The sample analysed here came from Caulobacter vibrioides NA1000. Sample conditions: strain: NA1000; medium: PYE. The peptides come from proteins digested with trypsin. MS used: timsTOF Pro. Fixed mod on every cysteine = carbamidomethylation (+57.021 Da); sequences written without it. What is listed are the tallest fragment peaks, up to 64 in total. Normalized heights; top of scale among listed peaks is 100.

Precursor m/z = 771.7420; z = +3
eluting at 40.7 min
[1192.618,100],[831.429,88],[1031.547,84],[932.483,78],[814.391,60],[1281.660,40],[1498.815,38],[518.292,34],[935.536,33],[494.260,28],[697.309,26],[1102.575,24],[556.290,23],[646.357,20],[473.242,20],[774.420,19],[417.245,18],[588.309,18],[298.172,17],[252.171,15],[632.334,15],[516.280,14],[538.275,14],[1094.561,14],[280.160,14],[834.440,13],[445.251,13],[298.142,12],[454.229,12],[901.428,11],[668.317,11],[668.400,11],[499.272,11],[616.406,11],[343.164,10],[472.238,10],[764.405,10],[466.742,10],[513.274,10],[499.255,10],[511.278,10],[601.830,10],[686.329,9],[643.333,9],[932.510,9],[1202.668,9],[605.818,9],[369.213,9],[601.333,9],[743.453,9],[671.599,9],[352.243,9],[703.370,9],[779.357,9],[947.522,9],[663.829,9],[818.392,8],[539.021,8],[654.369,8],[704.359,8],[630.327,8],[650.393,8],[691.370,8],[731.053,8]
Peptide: EQTLQDVPISVAVTGQQTIER with an M+1 precursor
Posterior probability: 90%
Monoisotopic mass: 2311.2020 Da
Share of listed intensity explained: 56%
Stretches of unproven order: E1-L4, Q5-V7, P8-S10, I19-R21
Marked peaks: 417.245 y3, 454.229 b4-H2O, 466.742 y8^2, 472.238 b4, 516.280 y9^2, 518.292 y4, 601.333 y11^2, 601.830 y11^2 iso1, 646.357 y5, 697.309 b6-H2O, 774.420 y6, 814.391 b7, 831.429 y7, 932.483 y8, 1031.547 y9, 1102.575 y10, 1192.618 b11-H2O, 1281.660 b12, 1498.815 y14